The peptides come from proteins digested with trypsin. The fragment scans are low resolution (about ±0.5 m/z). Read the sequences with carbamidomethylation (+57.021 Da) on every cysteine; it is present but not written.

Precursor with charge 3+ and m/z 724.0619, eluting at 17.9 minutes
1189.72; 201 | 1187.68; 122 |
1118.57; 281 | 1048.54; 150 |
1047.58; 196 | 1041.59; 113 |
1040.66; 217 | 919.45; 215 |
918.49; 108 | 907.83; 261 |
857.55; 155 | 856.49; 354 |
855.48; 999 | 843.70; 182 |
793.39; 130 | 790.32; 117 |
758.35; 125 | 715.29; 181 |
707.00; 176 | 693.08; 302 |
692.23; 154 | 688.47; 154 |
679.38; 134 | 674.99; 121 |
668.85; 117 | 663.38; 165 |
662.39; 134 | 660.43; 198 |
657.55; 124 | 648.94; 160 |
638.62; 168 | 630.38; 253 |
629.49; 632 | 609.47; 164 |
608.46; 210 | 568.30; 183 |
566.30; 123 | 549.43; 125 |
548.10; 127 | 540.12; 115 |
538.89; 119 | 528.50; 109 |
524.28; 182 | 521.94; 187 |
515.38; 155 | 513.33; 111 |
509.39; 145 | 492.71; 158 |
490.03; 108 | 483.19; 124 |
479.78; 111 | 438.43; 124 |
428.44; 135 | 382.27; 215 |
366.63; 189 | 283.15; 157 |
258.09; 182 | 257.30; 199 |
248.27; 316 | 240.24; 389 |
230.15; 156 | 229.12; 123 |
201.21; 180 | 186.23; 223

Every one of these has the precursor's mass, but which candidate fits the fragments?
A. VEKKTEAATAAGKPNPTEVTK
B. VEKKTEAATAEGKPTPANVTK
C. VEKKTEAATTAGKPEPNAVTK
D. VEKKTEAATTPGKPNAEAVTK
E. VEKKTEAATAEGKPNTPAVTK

Candidate C.

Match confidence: confident
Matched peaks:
201.21	a(2)
229.12	b(2)
248.27	y(2)
428.44	y(8)++
479.78	b(9)++
515.38	y(5)-NH3
629.49	y(6)
630.38	y(6) isotope
657.55	y(13)++
693.08	y(14)++
707.00	b(14)++
758.35	y(7)
843.70	y(17)++
855.48	y(8)
856.49	y(8) isotope
907.83	y(18)++
1040.66	y(10)
1041.59	y(10) isotope
1187.68	b(12)